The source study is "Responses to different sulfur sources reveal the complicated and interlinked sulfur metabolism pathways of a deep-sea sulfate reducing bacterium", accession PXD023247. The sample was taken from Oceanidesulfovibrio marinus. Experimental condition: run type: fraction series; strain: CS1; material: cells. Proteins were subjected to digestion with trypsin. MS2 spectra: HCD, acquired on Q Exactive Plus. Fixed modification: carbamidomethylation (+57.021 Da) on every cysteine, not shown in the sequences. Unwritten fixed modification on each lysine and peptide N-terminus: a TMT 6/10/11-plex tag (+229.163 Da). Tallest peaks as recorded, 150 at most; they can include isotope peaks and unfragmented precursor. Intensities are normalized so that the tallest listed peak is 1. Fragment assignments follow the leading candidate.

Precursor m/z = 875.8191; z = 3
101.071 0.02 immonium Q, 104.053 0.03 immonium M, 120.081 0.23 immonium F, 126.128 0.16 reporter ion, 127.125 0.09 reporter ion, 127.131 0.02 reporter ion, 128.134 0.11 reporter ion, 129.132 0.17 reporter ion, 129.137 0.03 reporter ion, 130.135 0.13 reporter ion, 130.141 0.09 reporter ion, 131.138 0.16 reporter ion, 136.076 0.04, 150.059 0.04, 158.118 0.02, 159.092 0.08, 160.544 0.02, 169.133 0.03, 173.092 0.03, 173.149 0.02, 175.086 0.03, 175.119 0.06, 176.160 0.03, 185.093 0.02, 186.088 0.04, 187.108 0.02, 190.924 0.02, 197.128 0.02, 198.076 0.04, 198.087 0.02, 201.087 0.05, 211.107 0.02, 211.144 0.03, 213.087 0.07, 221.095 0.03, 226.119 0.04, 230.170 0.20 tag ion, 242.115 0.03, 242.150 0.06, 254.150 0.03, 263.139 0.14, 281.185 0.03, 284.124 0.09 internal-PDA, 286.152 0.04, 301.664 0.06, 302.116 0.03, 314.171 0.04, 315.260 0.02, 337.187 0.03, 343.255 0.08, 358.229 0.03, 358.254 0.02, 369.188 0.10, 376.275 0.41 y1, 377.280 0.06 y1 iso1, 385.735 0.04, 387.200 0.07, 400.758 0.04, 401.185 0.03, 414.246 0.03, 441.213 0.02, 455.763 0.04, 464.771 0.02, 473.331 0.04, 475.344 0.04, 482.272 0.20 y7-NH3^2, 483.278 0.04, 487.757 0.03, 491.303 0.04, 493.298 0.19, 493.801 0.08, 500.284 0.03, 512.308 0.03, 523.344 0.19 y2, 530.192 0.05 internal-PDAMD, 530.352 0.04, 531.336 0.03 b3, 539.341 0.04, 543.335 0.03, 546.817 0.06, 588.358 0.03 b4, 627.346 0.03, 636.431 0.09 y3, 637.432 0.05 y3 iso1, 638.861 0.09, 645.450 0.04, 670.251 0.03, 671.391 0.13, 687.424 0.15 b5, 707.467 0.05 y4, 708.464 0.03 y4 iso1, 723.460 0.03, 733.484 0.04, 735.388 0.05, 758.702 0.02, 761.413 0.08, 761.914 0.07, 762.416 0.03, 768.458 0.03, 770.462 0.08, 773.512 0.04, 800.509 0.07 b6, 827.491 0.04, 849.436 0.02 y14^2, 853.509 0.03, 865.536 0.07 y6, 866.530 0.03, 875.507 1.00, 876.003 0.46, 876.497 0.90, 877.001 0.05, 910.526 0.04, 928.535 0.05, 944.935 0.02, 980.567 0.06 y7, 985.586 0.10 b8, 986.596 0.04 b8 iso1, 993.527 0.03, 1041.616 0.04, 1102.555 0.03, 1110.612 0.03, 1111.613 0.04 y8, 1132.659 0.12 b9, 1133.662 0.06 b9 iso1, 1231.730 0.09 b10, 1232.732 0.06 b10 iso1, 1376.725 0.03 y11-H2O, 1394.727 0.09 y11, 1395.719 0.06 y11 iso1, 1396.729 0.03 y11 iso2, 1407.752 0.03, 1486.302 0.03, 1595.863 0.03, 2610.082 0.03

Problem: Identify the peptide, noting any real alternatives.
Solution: TSLGVLQGFVPDAMDGTALFK, probability 99%

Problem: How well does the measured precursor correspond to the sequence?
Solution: The error is +2.5 ppm relative to the theoretical m/z of 875.8169.

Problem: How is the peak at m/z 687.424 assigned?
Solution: The peak at m/z 687.424 comes from b5, that is, the first 5 residues (TSLGV), charge 1+.

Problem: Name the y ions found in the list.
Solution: y1, y2, y3, y4, y6, y7, y8, y11 and y14.